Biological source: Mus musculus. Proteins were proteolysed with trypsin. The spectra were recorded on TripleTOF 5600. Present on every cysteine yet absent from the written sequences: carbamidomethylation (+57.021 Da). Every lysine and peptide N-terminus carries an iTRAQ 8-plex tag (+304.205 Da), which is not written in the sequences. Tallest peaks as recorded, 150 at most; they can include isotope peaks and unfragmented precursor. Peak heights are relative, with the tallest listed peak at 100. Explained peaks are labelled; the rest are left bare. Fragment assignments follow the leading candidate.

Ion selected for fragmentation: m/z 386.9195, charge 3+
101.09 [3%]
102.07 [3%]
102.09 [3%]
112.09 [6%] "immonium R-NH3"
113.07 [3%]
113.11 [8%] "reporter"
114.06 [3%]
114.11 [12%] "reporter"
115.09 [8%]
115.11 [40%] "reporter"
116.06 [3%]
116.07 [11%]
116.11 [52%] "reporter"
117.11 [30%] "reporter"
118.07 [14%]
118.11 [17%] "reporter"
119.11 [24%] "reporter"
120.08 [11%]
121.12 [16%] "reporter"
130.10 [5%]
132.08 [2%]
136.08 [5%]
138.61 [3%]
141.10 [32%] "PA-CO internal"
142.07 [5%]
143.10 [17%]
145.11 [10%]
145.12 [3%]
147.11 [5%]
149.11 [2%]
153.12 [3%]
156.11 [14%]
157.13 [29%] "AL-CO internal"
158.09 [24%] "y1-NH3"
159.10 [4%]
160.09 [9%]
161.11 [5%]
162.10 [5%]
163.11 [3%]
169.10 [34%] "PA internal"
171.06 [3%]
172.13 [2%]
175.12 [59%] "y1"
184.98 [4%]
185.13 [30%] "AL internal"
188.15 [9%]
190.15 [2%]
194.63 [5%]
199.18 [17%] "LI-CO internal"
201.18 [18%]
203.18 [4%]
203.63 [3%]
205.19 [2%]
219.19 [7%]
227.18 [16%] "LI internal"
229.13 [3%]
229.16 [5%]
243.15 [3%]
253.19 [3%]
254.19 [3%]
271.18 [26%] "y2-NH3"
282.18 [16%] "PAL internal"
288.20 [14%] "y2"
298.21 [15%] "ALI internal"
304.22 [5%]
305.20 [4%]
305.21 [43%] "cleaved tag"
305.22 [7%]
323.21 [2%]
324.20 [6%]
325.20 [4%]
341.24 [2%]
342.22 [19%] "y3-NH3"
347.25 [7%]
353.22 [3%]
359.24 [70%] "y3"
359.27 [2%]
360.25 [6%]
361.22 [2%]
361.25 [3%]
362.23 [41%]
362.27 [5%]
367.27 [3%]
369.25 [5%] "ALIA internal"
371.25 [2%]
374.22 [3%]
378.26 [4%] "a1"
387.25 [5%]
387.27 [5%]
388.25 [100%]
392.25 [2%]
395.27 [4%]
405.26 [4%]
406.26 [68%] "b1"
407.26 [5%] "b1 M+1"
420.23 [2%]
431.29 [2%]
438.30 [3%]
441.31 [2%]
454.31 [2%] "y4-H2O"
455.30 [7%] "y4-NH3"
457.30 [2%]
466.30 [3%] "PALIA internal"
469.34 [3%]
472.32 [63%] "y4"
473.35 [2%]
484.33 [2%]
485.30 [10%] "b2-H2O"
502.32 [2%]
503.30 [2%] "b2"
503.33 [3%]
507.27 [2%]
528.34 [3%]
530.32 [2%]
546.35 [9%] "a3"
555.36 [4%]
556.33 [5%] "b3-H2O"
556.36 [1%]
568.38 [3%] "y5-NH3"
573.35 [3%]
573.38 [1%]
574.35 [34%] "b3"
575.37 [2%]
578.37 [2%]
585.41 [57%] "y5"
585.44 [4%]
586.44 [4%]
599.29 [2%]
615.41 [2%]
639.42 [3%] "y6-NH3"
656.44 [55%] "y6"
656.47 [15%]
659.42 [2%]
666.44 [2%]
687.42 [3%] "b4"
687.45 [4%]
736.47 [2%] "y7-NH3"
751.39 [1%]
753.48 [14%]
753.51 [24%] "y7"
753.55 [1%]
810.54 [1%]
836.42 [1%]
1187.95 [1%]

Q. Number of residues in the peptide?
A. The peptide has 8 residues.

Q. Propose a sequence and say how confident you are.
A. TPALIALR
ID confidence: 90%
Not ruled out: TPALIAIR (10%)
These differ only by I and L, which have the same mass.

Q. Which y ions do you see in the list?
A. y1, y2, y3, y4, y5, y6 and y7.

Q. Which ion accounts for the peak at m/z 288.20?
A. At m/z 288.20 the ion is y2, which denotes the last 2 residues (LR), charge 1+.

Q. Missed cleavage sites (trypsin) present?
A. The peptide contains none.